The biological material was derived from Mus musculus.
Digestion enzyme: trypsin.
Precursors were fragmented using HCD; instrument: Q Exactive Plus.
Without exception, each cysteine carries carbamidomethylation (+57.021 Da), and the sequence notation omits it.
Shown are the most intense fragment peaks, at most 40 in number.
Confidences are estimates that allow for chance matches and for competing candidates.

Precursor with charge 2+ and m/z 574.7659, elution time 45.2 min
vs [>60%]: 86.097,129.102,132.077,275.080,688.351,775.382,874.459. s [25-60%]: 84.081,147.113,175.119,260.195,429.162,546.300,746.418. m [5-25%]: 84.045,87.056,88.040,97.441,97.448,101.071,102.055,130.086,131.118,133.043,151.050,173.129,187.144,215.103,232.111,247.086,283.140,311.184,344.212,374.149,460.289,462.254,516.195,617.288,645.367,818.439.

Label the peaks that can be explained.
{"147.11": "y1 +K", "260.20": "y2 +I", "462.25": "y4 +SD", "688.35": "y6 +PE", "775.38": "y7 +S", "275.08": "b2 +NC", "374.15": "b3 +V", "129.10": "y1-H2O", "130.09": "y1-NH3", "87.06": "a1", "247.09": "a2", "429.16": "PESD internal", "84.05": "immonium E-H2O", "84.08": "immonium K-NH3", "86.10": "immonium L/I", "88.04": "immonium D", "102.06": "immonium E", "133.04": "immonium C(cam)"}

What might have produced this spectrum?
NCVSPESDIK
Estimated confidence: almost certain

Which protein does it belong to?
Solute carrier family 22 member 23 (Slc22a23, Q3UHH2), residues 385 to 394.

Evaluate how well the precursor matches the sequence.
m/z (calc) = 574.7662; error = -0.6 ppm.

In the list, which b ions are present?
b2 and b3.

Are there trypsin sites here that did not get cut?
Missed cleavages: none.